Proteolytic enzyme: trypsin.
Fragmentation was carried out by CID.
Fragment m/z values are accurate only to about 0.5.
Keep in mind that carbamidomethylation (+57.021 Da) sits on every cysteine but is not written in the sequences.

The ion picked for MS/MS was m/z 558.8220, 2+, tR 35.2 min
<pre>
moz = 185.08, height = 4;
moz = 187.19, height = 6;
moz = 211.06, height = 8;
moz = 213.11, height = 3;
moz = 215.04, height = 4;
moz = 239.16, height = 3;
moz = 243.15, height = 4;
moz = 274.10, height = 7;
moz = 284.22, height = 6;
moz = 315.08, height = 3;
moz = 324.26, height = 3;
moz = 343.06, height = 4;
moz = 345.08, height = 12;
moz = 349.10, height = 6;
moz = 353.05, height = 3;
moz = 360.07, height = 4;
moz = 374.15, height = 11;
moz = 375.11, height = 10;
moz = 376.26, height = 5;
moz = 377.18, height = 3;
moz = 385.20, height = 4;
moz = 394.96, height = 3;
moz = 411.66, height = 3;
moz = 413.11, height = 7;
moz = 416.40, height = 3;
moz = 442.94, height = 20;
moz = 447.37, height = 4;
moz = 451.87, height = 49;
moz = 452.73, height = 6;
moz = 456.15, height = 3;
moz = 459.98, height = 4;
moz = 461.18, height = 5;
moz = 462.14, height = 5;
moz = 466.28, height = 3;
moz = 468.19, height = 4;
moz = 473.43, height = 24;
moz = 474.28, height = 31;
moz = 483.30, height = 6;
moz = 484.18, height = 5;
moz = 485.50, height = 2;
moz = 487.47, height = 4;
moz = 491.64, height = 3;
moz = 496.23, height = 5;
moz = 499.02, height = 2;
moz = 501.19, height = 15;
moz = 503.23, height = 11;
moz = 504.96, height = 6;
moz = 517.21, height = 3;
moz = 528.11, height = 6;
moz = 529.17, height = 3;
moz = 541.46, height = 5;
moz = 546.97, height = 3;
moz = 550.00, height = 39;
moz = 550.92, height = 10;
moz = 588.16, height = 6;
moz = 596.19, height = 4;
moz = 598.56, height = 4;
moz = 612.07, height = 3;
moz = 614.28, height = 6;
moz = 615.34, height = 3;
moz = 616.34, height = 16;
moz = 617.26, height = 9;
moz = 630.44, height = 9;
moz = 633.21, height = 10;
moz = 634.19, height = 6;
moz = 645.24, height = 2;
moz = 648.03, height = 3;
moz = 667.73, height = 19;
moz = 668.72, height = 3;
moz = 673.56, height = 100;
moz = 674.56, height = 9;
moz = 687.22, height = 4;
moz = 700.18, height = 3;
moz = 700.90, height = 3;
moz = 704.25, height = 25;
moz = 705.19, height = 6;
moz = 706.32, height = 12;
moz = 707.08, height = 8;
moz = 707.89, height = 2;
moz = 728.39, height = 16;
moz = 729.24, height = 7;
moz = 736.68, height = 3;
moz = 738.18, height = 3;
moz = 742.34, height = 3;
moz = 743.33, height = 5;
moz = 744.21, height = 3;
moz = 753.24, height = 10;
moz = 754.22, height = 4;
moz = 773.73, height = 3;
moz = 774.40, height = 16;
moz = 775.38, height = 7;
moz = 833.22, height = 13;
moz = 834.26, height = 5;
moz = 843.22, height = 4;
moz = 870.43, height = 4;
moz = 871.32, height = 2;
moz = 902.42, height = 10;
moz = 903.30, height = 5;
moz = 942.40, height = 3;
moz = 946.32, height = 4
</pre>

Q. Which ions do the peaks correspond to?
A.
| m/z | ion |
|---|---|
| 274.10 | y2 |
| 503.23 | y4 |
| 616.34 | y5 |
| 774.40 | y7 |
| 902.42 | y8 |
| 451.87 | y8(2+) |
| 215.04 | b2 |
| 343.06 | b3 |
| 501.19 | b5 |
| 614.28 | b6 |
| 742.34 | b7 |
| 942.40 | b9 |
| 413.11 | b4-NH3 |
| 483.30 | b5-H2O |
| 550.00 | prec-H2O(2+) |
| 615.34 | b6 13C |
| 775.38 | y7 13C |
| 903.30 | y8 13C |

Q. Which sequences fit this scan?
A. TLQSAIQTVR
How sure: confident
Not ruled out: none

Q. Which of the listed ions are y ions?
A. y2, y4, y5, y7 and y8.